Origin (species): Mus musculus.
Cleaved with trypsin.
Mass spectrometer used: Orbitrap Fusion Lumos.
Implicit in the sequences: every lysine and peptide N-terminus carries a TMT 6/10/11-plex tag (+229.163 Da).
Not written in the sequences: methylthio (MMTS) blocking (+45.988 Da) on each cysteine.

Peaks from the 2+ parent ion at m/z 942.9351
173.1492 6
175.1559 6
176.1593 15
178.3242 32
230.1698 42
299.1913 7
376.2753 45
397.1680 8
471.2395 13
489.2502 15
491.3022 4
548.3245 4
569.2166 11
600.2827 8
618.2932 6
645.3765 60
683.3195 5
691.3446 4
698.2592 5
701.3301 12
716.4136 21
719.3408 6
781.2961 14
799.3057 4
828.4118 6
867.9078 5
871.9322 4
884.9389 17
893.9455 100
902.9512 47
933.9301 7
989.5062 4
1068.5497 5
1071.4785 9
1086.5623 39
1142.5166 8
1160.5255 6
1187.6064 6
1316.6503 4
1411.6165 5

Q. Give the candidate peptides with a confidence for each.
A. S(+79.97)GDETPGSEAPGDK [firm, 99%]

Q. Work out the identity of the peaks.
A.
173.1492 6 none
175.1559 6 none
176.1593 15 none
178.3242 32 none
230.1698 42 cleaved tag
299.1913 7 none
376.2753 45 y1
397.1680 8 b1
471.2395 13 b3-H3PO4
489.2502 15 none
491.3022 4 y2
548.3245 4 y3
569.2166 11 b3
600.2827 8 b4-H3PO4
618.2932 6 none
645.3765 60 y4
683.3195 5 none
691.3446 4 none
698.2592 5 b4
701.3301 12 b5-H3PO4
716.4136 21 y5
719.3408 6 none
781.2961 14 b5-H2O
799.3057 4 b5
828.4118 6 none
867.9078 5 none
871.9322 4 none
884.9389 17 none
893.9455 100 prec-H3PO4²⁺
902.9512 47 none
933.9301 7 prec-H2O²⁺
989.5062 4 y8
1068.5497 5 y9-H2O
1071.4785 9 b9-H3PO4
1086.5623 39 y9
1142.5166 8 b10-H3PO4
1160.5255 6 none
1187.6064 6 y10
1316.6503 4 y11
1411.6165 5 b13-H3PO4